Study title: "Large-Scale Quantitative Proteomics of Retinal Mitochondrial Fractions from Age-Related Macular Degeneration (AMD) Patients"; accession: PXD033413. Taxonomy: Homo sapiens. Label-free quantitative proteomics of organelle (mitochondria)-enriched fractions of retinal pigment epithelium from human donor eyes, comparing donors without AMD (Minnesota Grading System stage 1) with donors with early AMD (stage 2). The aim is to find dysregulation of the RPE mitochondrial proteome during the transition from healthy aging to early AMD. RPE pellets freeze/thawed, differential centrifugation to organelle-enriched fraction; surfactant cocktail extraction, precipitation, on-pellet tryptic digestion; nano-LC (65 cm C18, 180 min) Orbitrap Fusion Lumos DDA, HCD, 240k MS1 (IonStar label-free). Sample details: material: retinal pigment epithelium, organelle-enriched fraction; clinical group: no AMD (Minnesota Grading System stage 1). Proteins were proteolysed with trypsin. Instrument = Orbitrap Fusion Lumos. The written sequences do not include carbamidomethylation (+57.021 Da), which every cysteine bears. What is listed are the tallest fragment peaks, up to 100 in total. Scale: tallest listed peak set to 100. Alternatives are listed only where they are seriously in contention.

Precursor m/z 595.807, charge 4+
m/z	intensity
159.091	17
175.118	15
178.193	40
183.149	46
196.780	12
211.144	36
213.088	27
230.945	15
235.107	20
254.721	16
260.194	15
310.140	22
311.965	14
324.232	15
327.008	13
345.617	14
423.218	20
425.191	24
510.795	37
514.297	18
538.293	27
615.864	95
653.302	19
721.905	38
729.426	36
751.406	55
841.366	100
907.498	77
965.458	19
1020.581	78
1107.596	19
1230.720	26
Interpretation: WTHVEMGPPDPILGVTEAFKR
Probability: 0.90
Mods: none
Chemical formula: C109H166N28O30S
Monoisotopic mass: 2379.2045 Da
Matched intensity: 69%
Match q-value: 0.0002
Protein's organism: Homo sapiens
Precursor neutral mass: 2379.199 Da
Fragment assignments:
  159.091 Imm-W
  175.118 y1
  183.149 PI-CO internal
  211.144 PI internal
  213.088 PD internal
  310.140 PPD internal
  425.191 b3
  510.795 y9(2+)
  615.864 y11(2+)
  653.302 b5
  721.905 y13(2+)
  751.406 y6
  841.366 b7
  907.498 y8
  1020.581 y9
  1230.720 y11